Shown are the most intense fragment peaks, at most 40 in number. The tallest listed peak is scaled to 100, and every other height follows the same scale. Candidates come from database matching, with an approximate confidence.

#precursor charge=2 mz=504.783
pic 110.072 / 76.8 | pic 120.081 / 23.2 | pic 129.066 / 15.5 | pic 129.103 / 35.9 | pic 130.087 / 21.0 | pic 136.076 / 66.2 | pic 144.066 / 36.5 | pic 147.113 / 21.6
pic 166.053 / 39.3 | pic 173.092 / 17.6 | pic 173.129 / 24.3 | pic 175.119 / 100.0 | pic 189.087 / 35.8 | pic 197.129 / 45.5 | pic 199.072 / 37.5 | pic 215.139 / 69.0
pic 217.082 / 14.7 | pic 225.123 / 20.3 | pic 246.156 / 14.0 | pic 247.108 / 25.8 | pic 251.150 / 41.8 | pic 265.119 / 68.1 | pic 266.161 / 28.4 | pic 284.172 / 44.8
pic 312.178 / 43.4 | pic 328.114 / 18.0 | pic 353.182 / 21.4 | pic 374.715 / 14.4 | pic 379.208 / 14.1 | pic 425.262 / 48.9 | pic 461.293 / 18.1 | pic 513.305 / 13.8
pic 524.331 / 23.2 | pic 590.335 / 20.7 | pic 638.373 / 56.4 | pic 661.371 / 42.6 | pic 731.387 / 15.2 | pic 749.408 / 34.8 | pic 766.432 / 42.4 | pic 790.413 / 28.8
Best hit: ELQNVIHR - secure, 99%
Mods: none; Calculated mass: 1007.5512 Da; Bond coverage: 6 of 7; Protein: Uncharacterized protein LOC126911644 (LOC126911644, A0A9R0DYI8); Protein positions: 10-17; Species: Spodoptera frugiperda; Order taken from the database: E1-L2
Assigned peaks: {"110.072": "Imm-H", "175.119": "y_1", "215.139": "a_2", "225.123": "b_2-H2O", "312.178": "y_2", "353.182": "b_3-H2O", "425.262": "y_3", "524.331": "y_4", "638.373": "y_5", "749.408": "y_6-NH3", "766.432": "y_6"}

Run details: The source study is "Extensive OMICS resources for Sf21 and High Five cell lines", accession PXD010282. The study's record names Spodoptera frugiperda and Trichoplusia ni. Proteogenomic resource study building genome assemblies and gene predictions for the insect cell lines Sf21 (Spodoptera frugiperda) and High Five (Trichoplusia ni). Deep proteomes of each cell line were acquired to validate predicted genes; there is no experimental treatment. Conditions of this sample: strain: Sf21; material: cells; extract: tryptic peptides, high pH reversed-phase prefractionated; method: MaxQuant Andromeda peak list, HCD FTMS. Digestion enzyme: trypsin. Processing: isotope clusters collapsed and converted to charge 1; other peaks left as measured.